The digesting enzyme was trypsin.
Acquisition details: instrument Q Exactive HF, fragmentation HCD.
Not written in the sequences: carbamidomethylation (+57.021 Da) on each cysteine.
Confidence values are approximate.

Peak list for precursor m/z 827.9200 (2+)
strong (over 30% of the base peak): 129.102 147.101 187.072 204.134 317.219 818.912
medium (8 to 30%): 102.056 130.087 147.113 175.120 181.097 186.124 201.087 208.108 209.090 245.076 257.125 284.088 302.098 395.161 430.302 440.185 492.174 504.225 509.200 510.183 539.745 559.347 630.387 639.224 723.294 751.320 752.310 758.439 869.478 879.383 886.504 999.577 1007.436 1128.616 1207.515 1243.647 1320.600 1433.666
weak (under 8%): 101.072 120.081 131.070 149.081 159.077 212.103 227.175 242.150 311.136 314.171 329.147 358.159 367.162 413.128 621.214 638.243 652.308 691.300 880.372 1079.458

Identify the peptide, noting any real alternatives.
QPGEDELQQAEILGK
Reliability: very high

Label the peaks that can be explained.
{"147.113": "y1", "204.134": "y2", "317.219": "y3", "430.302": "y4", "559.347": "y5", "630.387": "y6", "758.439": "y7", "886.504": "y8", "999.577": "y9", "1128.616": "y10", "1243.647": "y11", "129.102": "y1-H2O", "130.087": "y1-NH3", "186.124": "y2-H2O", "869.478": "y8-NH3", "208.108": "b2-H2O", "209.090": "b2-NH3", "395.161": "b4-NH3", "509.200": "b5-H2O", "510.183": "b5-NH3", "638.243": "b6-H2O", "639.224": "b6-NH3", "751.320": "b7-H2O", "752.310": "b7-NH3", "879.383": "b8-H2O", "880.372": "b8-NH3", "1007.436": "b9-H2O", "1079.458": "b10-NH3", "1207.515": "b11-H2O", "1320.600": "b12-H2O", "1433.666": "b13-H2O", "101.072": "a1", "818.912": "prec-H2O++", "159.077": "internal-GE-CO", "187.072": "internal-GE", "201.087": "internal-AE", "227.175": "internal-IL", "242.150": "internal-LQ", "245.076": "internal-ED", "257.125": "internal-QQ", "284.088": "internal-GED-H2O", "302.098": "internal-GED", "311.136": "internal-QAE-H2O", "314.171": "internal-AEI", "329.147": "internal-QAE", "358.159": "internal-DEL", "102.056": "imm(E)"}

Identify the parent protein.
NAD(P)H dehydrogenase (quinone) (CHLRE_10g456100v5, Q19VH5), residues 176 to 190 (not unique: other genes encoding it, 1).

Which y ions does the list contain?
y1, y2, y3, y4, y5, y6, y7, y8, y9, y10 and y11.

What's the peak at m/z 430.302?
m/z 430.302 is labelled y4, which refers to the last 4 residues (ILGK), charge 1+.

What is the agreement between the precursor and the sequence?
m/z calculated: 827.9178. Resulting error: +2.7 ppm.